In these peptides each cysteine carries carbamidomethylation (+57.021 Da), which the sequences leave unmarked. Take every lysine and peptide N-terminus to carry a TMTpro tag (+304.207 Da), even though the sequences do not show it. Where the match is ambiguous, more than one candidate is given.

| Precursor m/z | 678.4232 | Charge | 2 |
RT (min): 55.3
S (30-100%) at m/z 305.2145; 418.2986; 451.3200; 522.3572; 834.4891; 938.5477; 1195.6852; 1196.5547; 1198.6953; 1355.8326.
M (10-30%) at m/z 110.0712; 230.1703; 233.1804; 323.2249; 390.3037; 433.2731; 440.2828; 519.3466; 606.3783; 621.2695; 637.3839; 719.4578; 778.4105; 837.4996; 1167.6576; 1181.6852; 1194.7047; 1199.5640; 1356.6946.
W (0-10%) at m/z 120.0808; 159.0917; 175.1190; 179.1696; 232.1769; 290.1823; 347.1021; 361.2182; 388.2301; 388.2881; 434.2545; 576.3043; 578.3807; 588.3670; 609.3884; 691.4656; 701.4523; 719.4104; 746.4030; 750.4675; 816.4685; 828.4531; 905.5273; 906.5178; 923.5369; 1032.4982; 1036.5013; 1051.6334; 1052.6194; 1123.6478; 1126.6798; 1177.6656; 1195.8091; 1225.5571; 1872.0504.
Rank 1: ITSLDAK [very strong]
Mods: only the fixed ones
Monoisotopic mass: 1354.8317 Da
Residues the ladder does not order: none
Peak identities:
precursor	1355.8326
b5	834.4891
b1	418.2986
y2	522.3572
whole tag	305.2145
y1	451.3200
y6	938.5477
a1	390.3037
y3	637.3839
b3	606.3783
b2	519.3466
y5	837.4996
b4	719.4578
b6	905.5273
y4	750.4675
a4	691.4656
b3-H2O	588.3670
a3	578.3807
b4-H2O	701.4523

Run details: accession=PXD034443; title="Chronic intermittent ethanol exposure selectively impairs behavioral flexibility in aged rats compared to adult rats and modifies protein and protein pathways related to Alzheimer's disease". The sample material stems from Rattus norvegicus. The sample: material: hippocampus; time: aged (70 weeks old at start); tmt mix: ethanol gavage and water gavage rats; fraction: 9. Proteins were proteolysed with trypsin. The peptides were measured on Q Exactive HF.